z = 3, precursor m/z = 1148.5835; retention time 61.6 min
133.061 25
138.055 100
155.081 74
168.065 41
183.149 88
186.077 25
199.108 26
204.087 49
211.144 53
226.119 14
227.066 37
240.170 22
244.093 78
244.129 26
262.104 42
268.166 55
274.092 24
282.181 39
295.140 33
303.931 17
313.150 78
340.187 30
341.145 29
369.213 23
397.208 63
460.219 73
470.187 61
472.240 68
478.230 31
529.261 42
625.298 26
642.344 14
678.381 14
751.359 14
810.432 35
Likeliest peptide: [+57.0215]-VSSFFSTLKEESQDKPLALPDQEPALGPLEN (tentative)
Matched peaks: 133.061 is y1, 262.104 is y2, 472.240 is y4, 529.261 is y5, 642.344 is y6, 810.432 is y8, 244.129 is b2, 478.230 is b4, 625.298 is b5, 244.093 is y2-H2O, 226.119 is b2-H2O, 313.150 is b3-H2O, 460.219 is b4-H2O, 268.166 is internal LGP, 282.181 is internal PLA, 340.187 is internal PLE, 341.145 is internal PDQ, 397.208 is internal ALPD, 470.187 is internal PDQE

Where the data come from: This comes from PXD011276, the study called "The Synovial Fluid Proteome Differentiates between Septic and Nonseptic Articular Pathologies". The sample analysed here came from Equus caballus. Experimental condition: material: synovial fluid; health: osteochondrosis; extract: ProteoMiner low-abundance protein enrichment, on-bead tryptic digest. Digest: trypsin. The measurements were made on Q Exactive.